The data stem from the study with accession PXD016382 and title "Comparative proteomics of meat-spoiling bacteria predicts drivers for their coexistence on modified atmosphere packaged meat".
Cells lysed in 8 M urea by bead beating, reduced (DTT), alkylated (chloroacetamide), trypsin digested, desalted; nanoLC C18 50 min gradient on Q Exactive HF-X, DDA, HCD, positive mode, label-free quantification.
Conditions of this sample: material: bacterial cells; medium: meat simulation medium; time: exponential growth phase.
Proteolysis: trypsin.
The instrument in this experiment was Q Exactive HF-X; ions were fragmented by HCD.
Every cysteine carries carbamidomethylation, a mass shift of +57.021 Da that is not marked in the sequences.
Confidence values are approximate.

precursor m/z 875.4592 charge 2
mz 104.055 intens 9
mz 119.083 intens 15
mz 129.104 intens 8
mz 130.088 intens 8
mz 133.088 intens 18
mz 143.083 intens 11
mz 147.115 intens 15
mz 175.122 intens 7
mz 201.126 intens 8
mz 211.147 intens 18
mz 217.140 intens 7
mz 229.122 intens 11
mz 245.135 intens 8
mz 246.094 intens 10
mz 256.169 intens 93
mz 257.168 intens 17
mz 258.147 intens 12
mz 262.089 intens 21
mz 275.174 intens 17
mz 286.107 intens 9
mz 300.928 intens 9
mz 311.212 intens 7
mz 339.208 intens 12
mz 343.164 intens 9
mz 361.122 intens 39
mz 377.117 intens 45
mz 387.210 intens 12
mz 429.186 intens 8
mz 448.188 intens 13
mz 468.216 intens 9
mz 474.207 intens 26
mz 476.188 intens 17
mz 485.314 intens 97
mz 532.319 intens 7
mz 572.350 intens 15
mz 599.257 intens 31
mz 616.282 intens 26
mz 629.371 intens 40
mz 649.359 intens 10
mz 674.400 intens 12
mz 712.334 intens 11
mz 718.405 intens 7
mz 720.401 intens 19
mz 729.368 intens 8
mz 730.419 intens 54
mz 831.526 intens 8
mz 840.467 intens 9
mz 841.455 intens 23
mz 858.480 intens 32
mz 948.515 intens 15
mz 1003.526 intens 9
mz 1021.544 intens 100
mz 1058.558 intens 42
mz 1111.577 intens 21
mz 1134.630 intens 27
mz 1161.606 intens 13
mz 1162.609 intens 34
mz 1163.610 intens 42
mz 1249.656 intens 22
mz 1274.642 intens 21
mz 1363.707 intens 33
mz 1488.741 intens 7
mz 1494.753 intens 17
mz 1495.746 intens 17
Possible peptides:
1. AAIMNDIYQTGSPLQK	99%
Molecular formula: C76H124N20O25S; Monoisotopic mass: 1748.8767 Da; Error: +15.5 ppm; Bonds covered: 13 of 15; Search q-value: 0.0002; From protein: Ribonucleoside-diphosphate reductase subunit beta (nrdF, A0AAW9JUY4); Position in protein: 136-151; Taxon: Carnobacterium maltaromaticum; Neutral mass: 1748.904 Da; Stretches of unproven order: P13-L14
Fragment assignments: 104.055 is imm(M); 129.104 is y1-H2O; 130.088 is y1-NH3; 143.083 is b2; 147.115 is y1; 201.126 is int DI-CO; 211.147 is int PL; 217.140 is int IM-CO; 229.122 is int DI; 245.135 is int IM; 246.094 is int MN; 256.169 is b3; 258.147 is y2-NH3; 275.174 is y2; 339.208 is int PLQ; 343.164 is int NDI; 361.122 is int MND; 387.210 is b4; 474.207 is int IMND; 485.314 is y4; 572.350 is y5; 599.257 is b6-NH3; 616.282 is b6; 629.371 is y6; 729.368 is b7; 730.419 is y7; 840.467 is y8-H2O; 841.455 is y8-NH3; 858.480 is y8; 1003.526 is y9-H2O; 1021.544 is y9; 1134.630 is y10; 1249.656 is y11; 1363.707 is y12; 1494.753 is y13; 1495.746 is y13 13C
Further peaks fit a co-eluting peptide: TCDVYYDIASSQLSK (2+), giving 262.089 is b2; 377.117 is b3; 476.188 is b4; 649.359 is y6; 720.401 is y7; 948.515 is y9; 1111.577 is y10; 1274.642 is y11; 1488.741 is y13